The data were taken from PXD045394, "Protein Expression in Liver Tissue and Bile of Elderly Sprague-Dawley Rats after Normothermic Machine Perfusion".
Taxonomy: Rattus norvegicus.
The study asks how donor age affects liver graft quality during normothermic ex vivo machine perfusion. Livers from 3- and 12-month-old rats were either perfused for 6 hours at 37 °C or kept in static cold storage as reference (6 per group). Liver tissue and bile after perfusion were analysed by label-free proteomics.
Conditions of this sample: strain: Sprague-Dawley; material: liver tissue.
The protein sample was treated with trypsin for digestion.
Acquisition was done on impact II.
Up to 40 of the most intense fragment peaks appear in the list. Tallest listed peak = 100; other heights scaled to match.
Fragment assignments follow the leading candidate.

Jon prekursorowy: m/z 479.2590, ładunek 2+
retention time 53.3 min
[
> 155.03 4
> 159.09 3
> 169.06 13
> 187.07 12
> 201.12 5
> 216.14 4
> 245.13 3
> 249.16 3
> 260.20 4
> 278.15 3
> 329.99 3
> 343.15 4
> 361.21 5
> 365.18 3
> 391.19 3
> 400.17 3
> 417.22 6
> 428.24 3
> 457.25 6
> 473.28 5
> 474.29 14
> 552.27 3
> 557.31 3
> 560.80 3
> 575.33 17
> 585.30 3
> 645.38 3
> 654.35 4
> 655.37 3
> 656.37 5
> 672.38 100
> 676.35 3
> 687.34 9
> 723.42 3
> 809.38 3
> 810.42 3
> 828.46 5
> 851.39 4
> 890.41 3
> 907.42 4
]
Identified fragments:
474.29 → y3 +LWR
575.33 → y4 +T
672.38 → y5 +P
828.46 → y7 +GV
187.07 → b2 +EG
457.25 → y3-17
557.31 → y4-18
169.06 → b2-18
365.18 → b4-18
159.09 → imm W
Proposed peptide: EGVPTLWR [0.99]
Molecular formula: C44H68N12O12
Mass error: -4.7 ppm
Share of listed intensity explained: 60%
Cleavages seen: 5 of 7
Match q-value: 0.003
From protein: Mitochondrial 2-oxoglutarate/malate carrier protein (Slc25a11, P97700)
Position in protein: 175-182
Observed mass: 956.503 Da
Peptide ends: one end was not made by the enzyme